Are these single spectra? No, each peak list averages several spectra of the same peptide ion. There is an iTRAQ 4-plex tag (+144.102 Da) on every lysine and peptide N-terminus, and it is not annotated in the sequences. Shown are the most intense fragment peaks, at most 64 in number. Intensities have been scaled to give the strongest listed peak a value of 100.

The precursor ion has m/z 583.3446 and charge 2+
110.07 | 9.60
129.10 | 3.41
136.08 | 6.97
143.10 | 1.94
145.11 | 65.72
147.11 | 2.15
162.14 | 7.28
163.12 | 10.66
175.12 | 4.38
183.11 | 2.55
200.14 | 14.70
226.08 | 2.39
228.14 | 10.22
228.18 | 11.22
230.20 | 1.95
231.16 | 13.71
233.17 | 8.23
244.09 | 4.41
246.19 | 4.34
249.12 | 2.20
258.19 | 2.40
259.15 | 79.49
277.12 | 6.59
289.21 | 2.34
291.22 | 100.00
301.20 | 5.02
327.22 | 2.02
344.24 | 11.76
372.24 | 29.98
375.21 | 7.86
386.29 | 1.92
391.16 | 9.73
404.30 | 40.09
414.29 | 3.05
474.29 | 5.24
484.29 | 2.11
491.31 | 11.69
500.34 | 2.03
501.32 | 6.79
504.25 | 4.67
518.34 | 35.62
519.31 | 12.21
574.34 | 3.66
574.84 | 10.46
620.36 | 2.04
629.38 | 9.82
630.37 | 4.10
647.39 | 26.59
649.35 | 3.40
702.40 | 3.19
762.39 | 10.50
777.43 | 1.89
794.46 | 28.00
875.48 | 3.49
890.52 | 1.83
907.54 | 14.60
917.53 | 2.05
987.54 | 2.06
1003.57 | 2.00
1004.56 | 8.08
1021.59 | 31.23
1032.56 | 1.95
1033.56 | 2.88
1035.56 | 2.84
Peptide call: NLFENLK
Certainty: almost certain
Chemical formula: C48[13C]6H88N12[15N]2O14 | Calculated monoisotopic mass: 1164.6746 Da | Matched intensity: 77% | Stretches of unproven order: none
Peaks accounted for: 291.22: y1, 404.30: y2, 518.34: y3, 647.39: y4, 794.46: y5, 907.54: y6, 259.15: b1, 372.24: b2, 519.31: b3, 762.39: b5, 875.48: b6, 386.29: y2-H2O, 500.34: y3-H2O, 501.32: y3-NH3, 629.38: y4-H2O, 777.43: y5-NH3, 890.52: y6-NH3, 231.16: a1, 344.24: a2, 491.31: a3, 574.34: precursor-H2O 2+, 574.84: precursor-NH3 2+, 200.14: int. NL-CO, 226.08: int. EN-H2O, 228.14: int. NL, 244.09: int. EN, 249.12: int. FE-CO, 277.12: int. FE, 391.16: int. FEN, 504.25: int. LFEN, 145.11: tag ion

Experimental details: The origin of the sample is Plasmodium falciparum. Peptide fragmentation: HCD.